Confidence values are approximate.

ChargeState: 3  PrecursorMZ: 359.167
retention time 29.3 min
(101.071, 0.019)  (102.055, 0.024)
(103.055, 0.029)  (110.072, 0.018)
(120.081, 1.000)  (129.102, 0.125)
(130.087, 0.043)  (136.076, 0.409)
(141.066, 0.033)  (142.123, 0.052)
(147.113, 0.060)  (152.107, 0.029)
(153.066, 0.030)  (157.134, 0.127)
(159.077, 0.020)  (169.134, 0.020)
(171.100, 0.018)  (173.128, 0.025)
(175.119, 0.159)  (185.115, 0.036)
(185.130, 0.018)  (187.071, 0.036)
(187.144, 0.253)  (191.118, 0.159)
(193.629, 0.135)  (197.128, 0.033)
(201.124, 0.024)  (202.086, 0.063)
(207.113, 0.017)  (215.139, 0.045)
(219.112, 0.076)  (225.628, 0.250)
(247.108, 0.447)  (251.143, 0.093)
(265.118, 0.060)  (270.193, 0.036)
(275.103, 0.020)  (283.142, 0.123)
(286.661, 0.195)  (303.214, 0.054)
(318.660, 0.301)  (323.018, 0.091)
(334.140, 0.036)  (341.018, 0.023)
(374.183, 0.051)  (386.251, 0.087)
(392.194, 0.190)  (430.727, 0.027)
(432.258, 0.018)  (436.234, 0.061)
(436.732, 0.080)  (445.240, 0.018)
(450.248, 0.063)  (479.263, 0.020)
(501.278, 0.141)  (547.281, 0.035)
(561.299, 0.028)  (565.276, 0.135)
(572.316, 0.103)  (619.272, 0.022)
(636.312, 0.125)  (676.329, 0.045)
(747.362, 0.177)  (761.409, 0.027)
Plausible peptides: {"EYFADM[Oxidation]KR": "99%"}
Mods: oxidation on M6; Chemical formula: C47H70N12O15S; Organism: Mus musculus
Annotation:
mz,ion
102.055,a1
120.081,F immonium
136.076,Y immonium
159.077,internal AD-CO
175.119,y1
187.071,internal AD
191.118,internal FA-CO
193.629,y3-CH4SO^2
219.112,internal FA
225.628,y3^2
251.143,y4-CH4SO^2
265.118,a2
275.103,b2-H2O
283.142,y4^2
286.661,y5-CH4SO^2
303.214,y2
318.660,y5^2
334.140,internal FAD
386.251,y3-CH4SO
392.194,y6^2
450.248,y3
501.278,y4-CH4SO
565.276,y4
572.316,y5-CH4SO
636.312,y5

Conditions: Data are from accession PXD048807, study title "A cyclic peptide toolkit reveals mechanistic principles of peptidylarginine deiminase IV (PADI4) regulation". Sample organism: Mus musculus. Proteins were proteolysed with trypsin. Fragment spectra were generated by HCD and measured on Q Exactive.